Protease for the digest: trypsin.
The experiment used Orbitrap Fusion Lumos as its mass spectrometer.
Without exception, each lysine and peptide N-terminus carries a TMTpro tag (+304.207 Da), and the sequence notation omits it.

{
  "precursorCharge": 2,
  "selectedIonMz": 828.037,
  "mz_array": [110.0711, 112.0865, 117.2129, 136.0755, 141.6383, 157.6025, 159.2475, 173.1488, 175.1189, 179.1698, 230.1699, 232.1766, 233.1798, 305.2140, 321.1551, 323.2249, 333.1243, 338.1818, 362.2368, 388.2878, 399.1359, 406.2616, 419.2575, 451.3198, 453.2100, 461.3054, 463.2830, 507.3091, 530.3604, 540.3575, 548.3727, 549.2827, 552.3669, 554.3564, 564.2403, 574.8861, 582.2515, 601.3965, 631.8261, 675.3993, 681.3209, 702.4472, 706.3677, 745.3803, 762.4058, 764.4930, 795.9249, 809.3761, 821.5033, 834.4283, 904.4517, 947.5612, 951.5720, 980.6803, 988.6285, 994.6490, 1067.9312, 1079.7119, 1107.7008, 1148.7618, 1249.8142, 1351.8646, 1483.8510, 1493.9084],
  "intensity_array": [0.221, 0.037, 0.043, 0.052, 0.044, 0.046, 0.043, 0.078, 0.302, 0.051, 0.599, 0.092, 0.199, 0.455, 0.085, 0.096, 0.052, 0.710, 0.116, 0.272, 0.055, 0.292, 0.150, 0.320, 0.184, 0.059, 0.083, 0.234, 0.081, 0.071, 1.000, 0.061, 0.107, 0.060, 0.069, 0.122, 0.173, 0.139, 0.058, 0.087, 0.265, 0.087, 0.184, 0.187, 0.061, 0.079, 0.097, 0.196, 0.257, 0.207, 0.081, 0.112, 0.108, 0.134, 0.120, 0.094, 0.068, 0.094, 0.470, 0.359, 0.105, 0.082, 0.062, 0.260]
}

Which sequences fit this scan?
TTPAKPK
How sure: 98%

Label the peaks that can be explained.
whole tag 305.2140 | b1 406.2616 | y1 451.3198 | b2 507.3091 | y2-H2O 530.3604 | y2 548.3727 | b5 2+ 554.3564 | y5 2+ 574.8861 | PAK internal 601.3965 | b4 675.3993 | TPAK internal 702.4472 | y3 980.6803 | a5 1079.7119 | b5 1107.7008 | y5 1148.7618 | y6 1249.8142

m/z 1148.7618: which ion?
The signal at m/z 1148.7618 is annotated y5: the last 5 residues (PAKPK), charge 1+.

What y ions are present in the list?
y1, y2, y3, y5 and y6.

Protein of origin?
Cytospin-B (Specc1, Q5SXY1), residues 148 to 154.

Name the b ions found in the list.
b1, b2, b4 and b5.